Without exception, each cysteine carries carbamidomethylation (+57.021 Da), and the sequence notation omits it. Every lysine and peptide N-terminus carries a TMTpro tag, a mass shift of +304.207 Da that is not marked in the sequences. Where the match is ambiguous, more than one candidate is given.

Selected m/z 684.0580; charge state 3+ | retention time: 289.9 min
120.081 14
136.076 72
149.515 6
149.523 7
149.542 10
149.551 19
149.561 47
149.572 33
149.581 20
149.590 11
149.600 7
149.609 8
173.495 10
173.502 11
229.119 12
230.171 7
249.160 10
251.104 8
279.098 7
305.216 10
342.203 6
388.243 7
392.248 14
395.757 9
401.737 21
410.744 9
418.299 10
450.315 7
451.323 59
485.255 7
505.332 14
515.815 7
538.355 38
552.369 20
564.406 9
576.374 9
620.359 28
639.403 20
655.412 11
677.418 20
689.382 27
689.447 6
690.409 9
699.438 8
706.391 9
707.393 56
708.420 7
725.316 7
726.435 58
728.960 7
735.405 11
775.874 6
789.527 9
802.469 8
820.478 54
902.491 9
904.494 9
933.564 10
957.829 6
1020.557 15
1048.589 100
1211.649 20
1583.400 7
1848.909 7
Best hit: SIN[+0.9840]SILDYISTSK, almost certain
Molecular formula: C79[13C]14H154N16[15N]4O30; Theoretical neutral mass: 2049.1491 Da; Mass error: +1.5 ppm; Intensity explained: 56%; Backbone bonds with an ion: 12 of 12; Organism: Mus musculus; Order not fixed by the main ion series: none
Annotated peaks: [(451.323, "y1"), (538.355, "y2"), (639.403, "y3"), (726.435, "y4"), (392.248, "b1"), (505.332, "b2"), (620.359, "b3"), (707.393, "b4"), (820.478, "b5"), (933.564, "b6"), (1048.589, "b7"), (1211.649, "b8"), (708.420, "y4-H2O"), (689.382, "b4-H2O"), (802.469, "b5-H2O"), (229.119, "internal-IN[+0.9840]"), (251.104, "internal-DY-CO"), (279.098, "internal-DY"), (342.203, "internal-ILD"), (136.076, "immonium Y"), (305.216, "cleaved tag")]

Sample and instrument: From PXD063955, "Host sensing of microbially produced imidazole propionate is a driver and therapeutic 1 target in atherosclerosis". The sample was prepared from Mus musculus. Cleaved with trypsin. Which instrument and fragmentation? Orbitrap Fusion and HCD.